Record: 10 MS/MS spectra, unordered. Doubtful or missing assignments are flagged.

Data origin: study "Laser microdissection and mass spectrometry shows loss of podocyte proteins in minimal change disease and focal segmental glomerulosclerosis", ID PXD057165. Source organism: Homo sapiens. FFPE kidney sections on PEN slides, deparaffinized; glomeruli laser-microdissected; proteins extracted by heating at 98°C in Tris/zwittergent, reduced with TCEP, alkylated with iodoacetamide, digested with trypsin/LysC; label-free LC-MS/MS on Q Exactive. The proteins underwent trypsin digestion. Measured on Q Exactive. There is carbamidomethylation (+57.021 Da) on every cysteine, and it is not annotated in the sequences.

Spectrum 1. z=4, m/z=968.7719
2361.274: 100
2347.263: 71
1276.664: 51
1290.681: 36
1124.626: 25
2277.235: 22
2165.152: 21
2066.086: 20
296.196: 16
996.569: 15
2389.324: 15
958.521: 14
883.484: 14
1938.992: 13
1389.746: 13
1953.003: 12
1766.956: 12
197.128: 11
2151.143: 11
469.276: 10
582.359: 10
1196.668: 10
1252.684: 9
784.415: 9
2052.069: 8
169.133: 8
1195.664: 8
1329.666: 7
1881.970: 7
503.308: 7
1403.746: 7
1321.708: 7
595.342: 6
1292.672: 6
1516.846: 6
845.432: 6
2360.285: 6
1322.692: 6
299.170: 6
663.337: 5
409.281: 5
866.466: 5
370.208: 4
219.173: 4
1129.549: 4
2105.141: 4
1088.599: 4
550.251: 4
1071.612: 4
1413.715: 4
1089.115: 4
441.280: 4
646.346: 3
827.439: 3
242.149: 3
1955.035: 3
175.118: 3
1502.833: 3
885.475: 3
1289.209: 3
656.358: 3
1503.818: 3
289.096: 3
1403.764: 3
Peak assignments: 175.12 = y1; 503.31 = y3; 1290.68 = y10; 1403.76 = y11; 1516.85 = y12; 1766.96 = y14; 1881.97 = y15; 1953.00 = y16; 2066.09 = y17; 2165.15 = y18; 2361.27 = y20; 299.17 = b3; 370.21 = b4; 469.28 = b5; 582.36 = b6; 784.42 = b8; 883.48 = b9; 996.57 = b10; 1124.63 = b11; 1195.66 = b12; 1252.68 = b13; 866.47 = b9-NH3; 441.28 = a5; 169.13 = internal VP-CO; 197.13 = internal VP; 242.15 = internal LQ; 289.10 = internal AGC; 296.20 = internal VPV; 409.28 = internal PVVI; 595.34 = internal PVVIAD; 1196.67 = b12 M+1
Ranking:
1) LGQAVLSDVLQAGCVPVVIADSYILPFSEVLDWK(me)R (very likely, 85%)
2) other (long shot, 15%)
Cleavages seen: 21 of 34; Protein match: Exostosin-2 (EXT2, Q93063); Species: Homo sapiens; Order not shown by the fragments: L1-Q3, S7-D8, C14-V15, P16-V17, S22-Y23, P26-D32, W33-K34

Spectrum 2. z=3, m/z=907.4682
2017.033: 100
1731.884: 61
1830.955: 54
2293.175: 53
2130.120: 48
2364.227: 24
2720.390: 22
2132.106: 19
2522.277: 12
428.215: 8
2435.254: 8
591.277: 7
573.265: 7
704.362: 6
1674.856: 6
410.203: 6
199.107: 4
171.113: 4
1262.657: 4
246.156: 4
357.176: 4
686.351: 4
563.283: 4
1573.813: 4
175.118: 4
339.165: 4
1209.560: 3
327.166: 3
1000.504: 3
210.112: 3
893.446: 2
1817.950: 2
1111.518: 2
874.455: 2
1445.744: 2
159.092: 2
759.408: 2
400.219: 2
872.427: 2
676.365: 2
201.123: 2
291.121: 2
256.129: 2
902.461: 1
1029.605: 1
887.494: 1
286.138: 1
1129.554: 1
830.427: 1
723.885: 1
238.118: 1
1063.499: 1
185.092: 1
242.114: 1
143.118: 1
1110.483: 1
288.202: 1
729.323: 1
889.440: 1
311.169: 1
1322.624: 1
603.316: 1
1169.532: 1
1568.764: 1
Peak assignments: 175.12 = y1; 288.20 = y2; 887.49 = y8; 1029.61 = y9; 1445.74 = y13; 1573.81 = y15; 1674.86 = y16; 1731.88 = y17; 1830.96 = y18; 2017.03 = y19; 2130.12 = y20; 2293.18 = y21; 2364.23 = y22; 2435.25 = y23; 2522.28 = y24; 199.11 = b2; 286.14 = b3; 357.18 = b4; 428.22 = b5; 591.28 = b6; 704.36 = b7; 1000.50 = y19-NH3 2+; 339.17 = b4-H2O; 410.20 = b5-H2O; 573.27 = b6-H2O; 686.35 = b7-H2O; 872.43 = b8-H2O; 1129.55 = b11-H2O; 171.11 = a2; 400.22 = a5; 563.28 = a6; 676.37 = a7; 2720.39 = precursor; 185.09 = internal PS; 238.12 = internal PSA-H2O; 256.13 = internal PSA; 327.17 = internal PSAA; 603.32 = internal PSAAYL; 159.09 = immonium W
Ranking:
1) TPSAAYLWVGTGASEAEK(me)TGAQELLR (very likely, 85%)
2) other (long shot, 15%)
Cleavages seen: 15 of 25; Protein match: Gelsolin (GSN, P06396); Species: Homo sapiens; Order not shown by the fragments: T1-P2, G12-A13, S14-E17, T19-L24

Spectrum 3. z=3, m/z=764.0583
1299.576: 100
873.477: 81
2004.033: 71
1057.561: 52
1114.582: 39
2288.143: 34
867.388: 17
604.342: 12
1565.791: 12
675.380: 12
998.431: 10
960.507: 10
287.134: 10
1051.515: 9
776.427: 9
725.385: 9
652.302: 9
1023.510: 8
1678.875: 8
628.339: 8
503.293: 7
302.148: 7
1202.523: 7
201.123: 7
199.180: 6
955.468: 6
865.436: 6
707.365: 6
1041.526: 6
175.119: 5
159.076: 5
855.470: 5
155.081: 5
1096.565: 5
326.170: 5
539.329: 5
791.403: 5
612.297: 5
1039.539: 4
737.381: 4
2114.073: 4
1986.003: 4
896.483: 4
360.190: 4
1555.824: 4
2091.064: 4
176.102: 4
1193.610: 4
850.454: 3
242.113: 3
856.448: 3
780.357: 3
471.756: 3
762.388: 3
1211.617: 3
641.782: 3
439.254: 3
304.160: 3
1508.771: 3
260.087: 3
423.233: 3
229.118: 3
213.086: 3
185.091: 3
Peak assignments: nothing assigned
Ranking: not identified

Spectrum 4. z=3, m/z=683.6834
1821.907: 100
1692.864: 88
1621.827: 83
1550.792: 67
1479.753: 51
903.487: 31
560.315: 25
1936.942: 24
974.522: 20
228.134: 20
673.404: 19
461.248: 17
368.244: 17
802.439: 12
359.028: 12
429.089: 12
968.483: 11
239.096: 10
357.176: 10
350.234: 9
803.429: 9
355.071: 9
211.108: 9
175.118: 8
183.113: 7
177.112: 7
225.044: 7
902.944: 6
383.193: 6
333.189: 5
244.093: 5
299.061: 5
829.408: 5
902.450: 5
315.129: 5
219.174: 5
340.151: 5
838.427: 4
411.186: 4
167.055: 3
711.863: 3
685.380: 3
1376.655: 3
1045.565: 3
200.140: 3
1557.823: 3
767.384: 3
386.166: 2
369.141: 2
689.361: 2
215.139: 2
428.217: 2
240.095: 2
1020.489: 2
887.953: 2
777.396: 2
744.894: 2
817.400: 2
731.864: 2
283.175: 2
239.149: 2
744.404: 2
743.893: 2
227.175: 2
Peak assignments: nothing assigned
Ranking: no confident match

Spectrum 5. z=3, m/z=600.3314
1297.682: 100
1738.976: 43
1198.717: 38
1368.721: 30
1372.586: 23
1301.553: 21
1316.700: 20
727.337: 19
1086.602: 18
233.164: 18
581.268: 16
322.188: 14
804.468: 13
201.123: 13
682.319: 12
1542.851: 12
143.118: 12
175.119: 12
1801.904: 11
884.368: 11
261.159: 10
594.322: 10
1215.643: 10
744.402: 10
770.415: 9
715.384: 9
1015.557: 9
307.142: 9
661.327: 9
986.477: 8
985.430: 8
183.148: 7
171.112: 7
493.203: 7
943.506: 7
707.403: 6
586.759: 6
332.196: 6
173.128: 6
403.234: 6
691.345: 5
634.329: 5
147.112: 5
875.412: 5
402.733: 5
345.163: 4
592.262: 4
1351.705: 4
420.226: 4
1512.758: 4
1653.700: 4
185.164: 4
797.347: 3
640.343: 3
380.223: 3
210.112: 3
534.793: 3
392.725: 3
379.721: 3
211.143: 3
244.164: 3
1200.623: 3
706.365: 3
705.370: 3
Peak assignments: 175.12 = y1; 1200.62 = y10; 1297.68 = y11; 1368.72 = y12; 261.16 = b2; 332.20 = b3; 534.79 = y9-H2O 2+; 640.34 = y11-H2O 2+; 1351.71 = y12-NH3; 233.16 = a2; 594.32 = precursor-H2O 3+
Ranking:
1) LFAVAPNQN(deam)LKEQGLR (long shot, 30%)
2) LFAVAPN(deam)QNLKEQGLR (long shot, 15%)
3) LFAVAPNQNLKEQ(deam)GLR (long shot, 15%)
4) LFAVAPNQ(deam)NLKEQGLR (long shot, 10%)
5) other (long shot, 30%)
These differ only in where the modification sits.

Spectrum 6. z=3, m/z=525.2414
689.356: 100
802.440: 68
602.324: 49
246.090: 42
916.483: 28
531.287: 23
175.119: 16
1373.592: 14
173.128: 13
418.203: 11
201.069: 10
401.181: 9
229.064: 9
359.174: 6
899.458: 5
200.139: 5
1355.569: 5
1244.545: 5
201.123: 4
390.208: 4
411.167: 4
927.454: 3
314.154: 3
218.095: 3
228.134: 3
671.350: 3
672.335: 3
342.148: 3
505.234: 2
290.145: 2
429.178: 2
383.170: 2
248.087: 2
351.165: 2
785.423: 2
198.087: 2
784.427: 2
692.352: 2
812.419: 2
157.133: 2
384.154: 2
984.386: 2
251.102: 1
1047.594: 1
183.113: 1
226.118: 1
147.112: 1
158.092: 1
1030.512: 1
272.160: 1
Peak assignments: 175.12 = y1; 390.21 = y4; 505.23 = y5; 1244.55 = y11; 1373.59 = y12; 201.12 = b2; 158.09 = y1-NH3; 1355.57 = y12-H2O; 183.11 = b2-H2O; 173.13 = a2
Ranking:
1) SIEYSPQLEDAGSR, carrying a sodium ion in place of a proton (+21.982 Da) at an undetermined site (toss-up, 40%)
2) other (toss-up, 60%)

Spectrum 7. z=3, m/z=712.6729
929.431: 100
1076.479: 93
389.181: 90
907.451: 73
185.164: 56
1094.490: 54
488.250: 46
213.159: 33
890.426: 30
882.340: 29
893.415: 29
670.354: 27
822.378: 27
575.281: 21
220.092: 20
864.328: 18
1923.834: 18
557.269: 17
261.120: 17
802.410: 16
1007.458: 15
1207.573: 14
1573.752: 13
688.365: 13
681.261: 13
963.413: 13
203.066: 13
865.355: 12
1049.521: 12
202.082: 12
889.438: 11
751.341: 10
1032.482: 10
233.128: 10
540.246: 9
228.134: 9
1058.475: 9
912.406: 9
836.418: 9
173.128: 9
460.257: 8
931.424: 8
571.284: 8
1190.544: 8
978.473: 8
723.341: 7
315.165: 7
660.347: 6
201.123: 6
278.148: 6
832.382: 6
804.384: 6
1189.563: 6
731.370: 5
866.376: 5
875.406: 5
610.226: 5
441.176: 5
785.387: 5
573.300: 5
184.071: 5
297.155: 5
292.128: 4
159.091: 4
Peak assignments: 931.42 = y8; 1094.49 = y9; 1207.57 = y10; 201.12 = b2; 460.26 = b4; 929.43 = b9; 1076.48 = y9-H2O; 1189.56 = y10-H2O; 1190.54 = y10-NH3; 571.28 = b5-H2O; 912.41 = b9-NH3; 173.13 = a2; 292.13 = internal AGY; 297.16 = internal KEG-H2O; 315.17 = internal KEG
Ranking:
1) LSMKEGDPAIYAERAGYDK with a sodium ion in place of a proton (+21.982 Da) (unlocalised) (toss-up, 40%)
2) other (toss-up, 60%)

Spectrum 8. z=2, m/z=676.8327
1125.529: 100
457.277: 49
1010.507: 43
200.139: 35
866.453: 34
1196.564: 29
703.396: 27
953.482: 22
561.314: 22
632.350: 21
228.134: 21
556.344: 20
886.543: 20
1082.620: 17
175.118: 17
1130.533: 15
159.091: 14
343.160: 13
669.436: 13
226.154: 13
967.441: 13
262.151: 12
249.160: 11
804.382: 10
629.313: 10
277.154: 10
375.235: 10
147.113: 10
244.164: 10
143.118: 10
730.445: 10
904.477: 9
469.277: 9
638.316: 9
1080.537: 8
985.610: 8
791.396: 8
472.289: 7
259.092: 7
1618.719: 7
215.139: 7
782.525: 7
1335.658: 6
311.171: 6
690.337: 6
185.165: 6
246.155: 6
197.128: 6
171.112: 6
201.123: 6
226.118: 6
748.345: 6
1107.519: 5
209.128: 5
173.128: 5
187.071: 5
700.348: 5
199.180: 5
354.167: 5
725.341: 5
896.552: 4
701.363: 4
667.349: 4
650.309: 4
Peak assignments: 175.12 = y1; 262.15 = y2; 375.24 = y3; 561.31 = y4; 632.35 = y5; 866.45 = y7; 953.48 = y8; 1010.51 = y9; 1125.53 = y10; 1196.56 = y11; 228.13 = b2; 343.16 = b3; 1107.52 = y10-H2O; 200.14 = a2; 173.13 = internal LS-CO; 187.07 = internal AD; 201.12 = internal LS; 159.09 = immonium W
Ranking:
1) K(fo)ADGSYAAWLSR (very likely, 90%)
Cleavages seen: 10 of 11; Order not shown by the fragments: Y6-A7

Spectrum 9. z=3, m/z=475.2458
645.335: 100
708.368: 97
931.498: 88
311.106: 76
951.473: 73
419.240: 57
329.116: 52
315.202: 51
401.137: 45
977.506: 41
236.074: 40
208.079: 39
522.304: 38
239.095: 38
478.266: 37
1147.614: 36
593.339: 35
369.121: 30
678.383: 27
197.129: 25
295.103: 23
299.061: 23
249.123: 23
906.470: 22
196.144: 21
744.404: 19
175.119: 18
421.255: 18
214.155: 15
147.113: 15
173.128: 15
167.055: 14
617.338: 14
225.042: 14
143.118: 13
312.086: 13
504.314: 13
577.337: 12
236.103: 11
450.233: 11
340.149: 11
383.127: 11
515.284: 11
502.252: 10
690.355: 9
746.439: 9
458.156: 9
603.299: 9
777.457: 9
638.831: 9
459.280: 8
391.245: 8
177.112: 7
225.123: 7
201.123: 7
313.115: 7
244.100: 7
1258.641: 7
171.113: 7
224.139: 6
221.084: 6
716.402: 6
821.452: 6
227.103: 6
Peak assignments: 147.11 = y1; 504.31 = y4; 746.44 = y6; 906.47 = y7; 977.51 = y8; 1147.61 = y10; 638.83 = y11 2+; 1258.64 = y11-H2O; 249.12 = a2
Ranking:
1) FEGIACEISK(me)QK (long shot, 35%)
2) other (likely, 65%)

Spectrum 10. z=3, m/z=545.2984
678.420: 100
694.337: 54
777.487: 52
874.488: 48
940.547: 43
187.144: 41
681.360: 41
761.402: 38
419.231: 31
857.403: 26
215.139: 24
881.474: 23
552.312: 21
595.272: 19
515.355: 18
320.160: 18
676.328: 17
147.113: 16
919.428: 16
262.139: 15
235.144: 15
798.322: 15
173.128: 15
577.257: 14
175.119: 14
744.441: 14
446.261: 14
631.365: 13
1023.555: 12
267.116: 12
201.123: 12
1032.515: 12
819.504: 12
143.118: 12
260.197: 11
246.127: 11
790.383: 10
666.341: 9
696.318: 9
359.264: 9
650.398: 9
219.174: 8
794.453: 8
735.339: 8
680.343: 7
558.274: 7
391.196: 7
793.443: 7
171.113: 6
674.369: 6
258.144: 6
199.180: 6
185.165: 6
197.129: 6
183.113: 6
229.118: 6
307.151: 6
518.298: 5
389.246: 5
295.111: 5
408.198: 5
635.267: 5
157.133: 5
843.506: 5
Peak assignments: 147.11 = y1; 260.20 = y2; 359.26 = y3; 515.36 = y4; 678.42 = y5; 777.49 = y6; 389.25 = y6 2+; 940.55 = y7; 258.14 = b2; 595.27 = b5; 694.34 = b6; 857.40 = b7; 577.26 = b5-H2O; 676.33 = b6-H2O; 666.34 = a6; 419.23 = internal VYK(fo); 518.30 = internal VYK(fo)V
Ranking:
1) KESYSVYVYK(fo)VLK (very likely, 90%)
Cleavages seen: 9 of 12; Order not shown by the fragments: K1-E2, S3-S5